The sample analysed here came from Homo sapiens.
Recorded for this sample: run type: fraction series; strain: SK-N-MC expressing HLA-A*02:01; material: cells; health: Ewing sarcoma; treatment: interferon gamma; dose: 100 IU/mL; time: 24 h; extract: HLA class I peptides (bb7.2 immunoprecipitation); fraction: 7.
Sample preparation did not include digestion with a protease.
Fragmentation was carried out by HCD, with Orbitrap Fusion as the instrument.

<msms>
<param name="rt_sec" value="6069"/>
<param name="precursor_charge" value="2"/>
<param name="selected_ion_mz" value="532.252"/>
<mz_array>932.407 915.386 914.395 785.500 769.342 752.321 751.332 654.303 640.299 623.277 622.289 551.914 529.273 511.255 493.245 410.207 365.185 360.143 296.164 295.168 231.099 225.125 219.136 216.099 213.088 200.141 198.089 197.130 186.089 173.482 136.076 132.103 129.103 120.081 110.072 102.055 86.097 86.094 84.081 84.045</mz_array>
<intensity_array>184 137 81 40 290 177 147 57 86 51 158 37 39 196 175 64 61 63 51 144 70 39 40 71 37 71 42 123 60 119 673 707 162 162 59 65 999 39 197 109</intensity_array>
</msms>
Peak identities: 86.097 [imm. L/I] | 132.103 [y1] | 136.076 [imm. Y] | 769.342 [b7] | 511.255 [b5] | 932.407 [b8] | 752.321 [b7-NH3] | 493.245 [b5-H2O] | 622.289 [b6-H2O] | 751.332 [b7-H2O] | 295.168 [y2] | 915.386 [b8-NH3] | 197.130 [a2] | 84.045 [a1] | 640.299 [b6] | 914.395 [b8-H2O] | 216.099 [int NT] | 231.099 [int TE] | 102.055 [imm. E] | 410.207 [b4] | 360.143 [int TEE] | 186.089 [int AN] | 654.303 [y5] | 623.277 [b6-NH3] | 296.164 [b3] | 198.089 [int NT-H2O] | 225.125 [b2] | 213.088 [int TE-H2O]
Suggested sequence: [Gln->pyro-Glu]-QLANTEEYI
ID confidence: high
Other contenders: none
PTMs: cyclisation to pyroglutamate on the N-terminus; Cleavages seen: 7 of 8; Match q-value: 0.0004; Organism: Homo sapiens; Neutral mass: 1062.489 Da; Residues the ladder does not order: Q1-L2